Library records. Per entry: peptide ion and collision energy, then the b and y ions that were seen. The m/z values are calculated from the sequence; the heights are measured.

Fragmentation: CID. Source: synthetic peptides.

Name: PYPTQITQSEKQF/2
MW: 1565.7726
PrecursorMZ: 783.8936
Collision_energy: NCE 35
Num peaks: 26
261.1234 7 b2+
294.1448 5 y2+
358.1761 1 b3+
422.2398 7 y3+
459.2238 2 b4+
551.2824 3 y4+
554.7853 1 y9++
587.2824 5 b5+
605.3091 1 y10++
637.3248 3 b11++
638.3144 11 y5+
653.8355 100 y11++
700.3665 17 b6+
701.3541 46 b12++
735.3672 13 y12++
766.3730 17 y6+
801.4141 3 b7+
867.4207 20 y7+
929.4727 7 b8+
980.5048 9 y8+
1016.5048 3 b9+
1108.5634 5 y9+
1145.5474 10 b10+
1209.6110 3 y10+
1273.6423 23 b11+
1306.6637 47 y11+

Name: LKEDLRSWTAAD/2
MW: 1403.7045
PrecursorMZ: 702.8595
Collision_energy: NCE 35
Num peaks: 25
242.1863 4 b2+
276.1190 1 y3+
371.2289 5 b3+
377.1667 2 y4+
460.2352 3 y8++
486.2558 9 b4+
514.7798 7 b8++
517.7487 4 y9++
563.2460 5 y5+
565.3036 16 b9++
582.2700 4 y10++
599.3399 5 b5+
600.8222 36 b10++
636.3408 100 b11++
646.3175 19 y11++
650.2780 6 y6+
755.4410 9 b6+
806.3792 6 y7+
842.4730 6 b7+
919.4632 21 y8+
1028.5524 10 b8+
1034.4901 9 y9+
1129.6000 7 b9+
1163.5327 23 y10+
1200.6372 4 b10+

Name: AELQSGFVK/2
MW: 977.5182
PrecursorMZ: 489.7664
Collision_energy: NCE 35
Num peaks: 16
147.1128 5 y1+
201.0870 52 b2+
246.1812 6 y2+
314.1711 19 b3+
389.7265 62 y7++
393.2496 5 y3+
442.2296 13 b4+
450.2711 16 y4+
454.2478 8 y8++
529.2617 4 b5+
537.3031 42 y5+
586.2831 2 b6+
665.3617 45 y6+
733.3515 7 b7+
778.4457 100 y7+
832.4199 13 b8+

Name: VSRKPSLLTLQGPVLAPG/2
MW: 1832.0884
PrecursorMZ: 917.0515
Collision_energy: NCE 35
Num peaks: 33
343.2088 2 b3+
471.3038 7 b4+
491.8058 1 b9++
548.3478 1 b10++
553.3344 2 y6+
568.3566 2 b5+
610.3559 3 y7+
612.3771 3 b11++
640.8879 2 b12++
655.3886 5 b6+
689.4142 3 b13++
738.4145 15 y8+
738.9485 16 b14++
745.9507 6 y15++
768.4727 8 b7+
795.4905 35 b15++
824.0012 9 y16++
831.0091 100 b16++
851.4985 5 y9+
867.5173 5 y17++
879.5355 21 b17++
881.5567 15 b8+
952.5462 6 y10+
982.6044 2 b9+
1065.6302 4 y11+
1095.6885 8 b10+
1178.7144 2 y12+
1223.7471 10 b11+
1280.7686 5 b12+
1362.7991 10 y14+
1476.8896 4 b14+
1589.9738 1 b15+
1661.0109 3 b16+

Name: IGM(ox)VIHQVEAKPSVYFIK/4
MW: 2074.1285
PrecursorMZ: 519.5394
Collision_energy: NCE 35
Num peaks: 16
427.2445 27 y7++
491.2920 5 y8++
526.8106 14 y9++
553.6470 27 y14+++
586.6698 14 y15+++
591.3319 14 y10++
635.6816 100 y16+++
640.8661 14 y11++
667.3596 5 b6+
704.8954 18 y12++
773.4248 14 y13++
829.9669 9 y14++
834.9425 5 b15++
853.4818 23 y7+
879.5011 5 y15++
908.4767 9 b16++

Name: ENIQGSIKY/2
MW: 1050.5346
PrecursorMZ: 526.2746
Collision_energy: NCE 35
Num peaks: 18
182.0812 49 y1+
244.0928 10 b2+
310.1761 56 y2+
348.1898 1 y6++
357.1768 8 b3+
404.7318 11 y7++
423.2602 14 y3+
435.7376 20 b8++
461.7533 2 y8++
485.2354 10 b4+
510.2922 12 y4+
542.2569 1 b5+
567.3137 100 y5+
629.2889 3 b6+
695.3723 38 y6+
742.3730 24 b7+
808.4564 14 y7+
870.4680 34 b8+